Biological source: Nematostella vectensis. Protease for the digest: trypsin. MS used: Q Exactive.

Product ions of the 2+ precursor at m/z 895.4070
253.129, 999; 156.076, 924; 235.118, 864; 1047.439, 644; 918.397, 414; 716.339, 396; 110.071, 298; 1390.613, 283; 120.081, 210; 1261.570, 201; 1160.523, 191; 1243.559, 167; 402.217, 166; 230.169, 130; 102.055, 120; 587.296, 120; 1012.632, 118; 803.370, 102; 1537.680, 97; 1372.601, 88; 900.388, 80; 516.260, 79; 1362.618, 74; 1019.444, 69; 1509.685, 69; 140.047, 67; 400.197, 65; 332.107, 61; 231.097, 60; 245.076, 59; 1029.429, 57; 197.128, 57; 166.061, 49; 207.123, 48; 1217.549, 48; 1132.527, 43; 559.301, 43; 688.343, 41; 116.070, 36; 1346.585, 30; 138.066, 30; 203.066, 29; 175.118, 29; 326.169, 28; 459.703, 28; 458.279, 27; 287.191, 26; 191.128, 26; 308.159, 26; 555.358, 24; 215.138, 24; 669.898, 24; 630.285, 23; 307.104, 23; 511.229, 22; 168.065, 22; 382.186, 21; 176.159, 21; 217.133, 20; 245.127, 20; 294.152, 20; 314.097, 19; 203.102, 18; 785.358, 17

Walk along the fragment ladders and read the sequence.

A neutral mass of 1788.799 Da follows from the precursor at m/z 895.4070 with charge 2+.

The y series is read from the C-terminus and starts from water plus a proton (19.018):
y1 156.076: +137.058 = H
y2 253.129: +97.053 = P
y3 400.197: +147.068 = F
y5 630.285: +230.088 = tentatively E + T, order unknown
Interval from the last y ion to the full peptide (MH+): 1159.52 = a stretch of undetermined residues

b ions, from the N-terminus, starting at a proton (1.007):
b1 287.191: +286.184 = G with the terminal +229.16
b2 402.217: +115.026 = D
b3 516.260: +114.043 = N
b4 587.296: +71.036 = A
b5 716.339: +129.043 = E
b6 803.370: +87.031 = S
b7 918.397: +115.027 = D
b8 1047.439: +129.042 = E
b9 1160.523: +113.084 = L/I
b10 1261.570: +101.047 = T
b11 1390.613: +129.043 = E
b12 1537.680: +147.067 = F
MH+ - H2O - last b ion: 234.12 = tentatively A + Y, or F + S, or H + P, order unknown

The matched sequence, [+229.1629]-GDNAESDEITEFPH, has a theoretical mass of 1788.801 Da. The masses do not tell L from I, so that choice is not read from the ladders.

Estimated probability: 99%
Ion assignments: 156.08 y1, 253.13 y2, 400.20 y3, 630.29 y5, 287.19 b1, 402.22 b2, 516.26 b3, 587.30 b4, 716.34 b5, 803.37 b6, 918.40 b7, 1047.44 b8, 1160.52 b9, 1261.57 b10, 1390.61 b11, 1537.68 b12, 138.07 y1-H2O, 235.12 y2-H2O, 382.19 y3-H2O, 511.23 y4-H2O, 785.36 b6-H2O, 900.39 b7-H2O, 1029.43 b8-H2O, 1243.56 b10-H2O, 1372.60 b11-H2O, 559.30 a4, 688.34 a5, 1019.44 a8, 1132.53 a9, 1362.62 a11, 1509.69 a12, 197.13 int IT-H2O, 203.07 int SD, 203.10 int TE-CO, 215.14 int IT, 217.13 int FP-CO, 231.10 int TE, 245.08 int DE, 245.13 int FP, 314.10 int ESD-H2O, 332.11 int ESD, 102.06 immonium E, 110.07 immonium H, 120.08 immonium F, 230.17 whole tag